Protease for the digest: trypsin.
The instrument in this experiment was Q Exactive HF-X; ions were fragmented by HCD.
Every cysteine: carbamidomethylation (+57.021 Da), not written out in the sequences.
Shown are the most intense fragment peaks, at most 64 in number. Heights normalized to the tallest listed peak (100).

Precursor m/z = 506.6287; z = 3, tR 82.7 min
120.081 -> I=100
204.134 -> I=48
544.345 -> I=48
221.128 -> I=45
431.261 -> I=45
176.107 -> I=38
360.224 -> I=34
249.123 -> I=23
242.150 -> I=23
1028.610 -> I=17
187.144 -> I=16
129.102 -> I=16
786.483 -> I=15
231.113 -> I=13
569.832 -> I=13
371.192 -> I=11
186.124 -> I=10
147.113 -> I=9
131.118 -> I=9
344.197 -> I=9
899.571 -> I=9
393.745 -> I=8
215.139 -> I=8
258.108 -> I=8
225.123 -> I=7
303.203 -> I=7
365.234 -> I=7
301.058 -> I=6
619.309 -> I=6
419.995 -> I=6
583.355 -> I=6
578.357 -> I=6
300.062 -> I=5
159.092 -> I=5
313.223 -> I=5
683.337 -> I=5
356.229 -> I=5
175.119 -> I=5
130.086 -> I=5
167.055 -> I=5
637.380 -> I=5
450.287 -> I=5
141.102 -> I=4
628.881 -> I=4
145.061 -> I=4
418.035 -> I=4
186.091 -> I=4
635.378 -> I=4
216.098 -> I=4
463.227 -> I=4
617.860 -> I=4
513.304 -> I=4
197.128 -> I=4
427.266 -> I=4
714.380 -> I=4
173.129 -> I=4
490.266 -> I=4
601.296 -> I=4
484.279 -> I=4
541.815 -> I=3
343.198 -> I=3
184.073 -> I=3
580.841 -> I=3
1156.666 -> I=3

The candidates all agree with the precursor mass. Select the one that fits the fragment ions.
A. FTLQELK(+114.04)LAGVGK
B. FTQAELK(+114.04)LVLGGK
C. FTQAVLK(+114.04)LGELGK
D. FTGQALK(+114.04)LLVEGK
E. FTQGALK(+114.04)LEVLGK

A.

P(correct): 99%
Identified fragments:
- imm. F, 120.081
- y2+, 204.134
- y6+, 544.345
- a2+, 221.128
- y5+, 431.261
- y4+, 360.224
- b2+, 249.123
- internal LQ, 242.150
- y9+, 1028.610
- internal TL-CO, 187.144
- y1-H2O+, 129.102
- y7+, 786.483
- b2-H2O+, 231.113
- y10-H2O++, 569.832
- internal LQE, 371.192
- y2-H2O+, 186.124
- y1+, 147.113
- b3-H2O+, 344.197
- y8+, 899.571
- y7++, 393.745
- internal TL, 215.139
- internal QE, 258.108
- y3+, 303.203
- b5+, 619.309
- internal LK(+114.04), 356.229
- y1-NH3+, 130.086
- y8++, 450.287
- y11++, 635.378
- internal TL-H2O, 197.128
- internal K(+114.04)LA, 427.266
- b6-H2O+, 714.380
- b4+, 490.266
- b5-H2O+, 601.296
- internal LQEL, 484.279
- y4-NH3+, 343.198
- y10+, 1156.666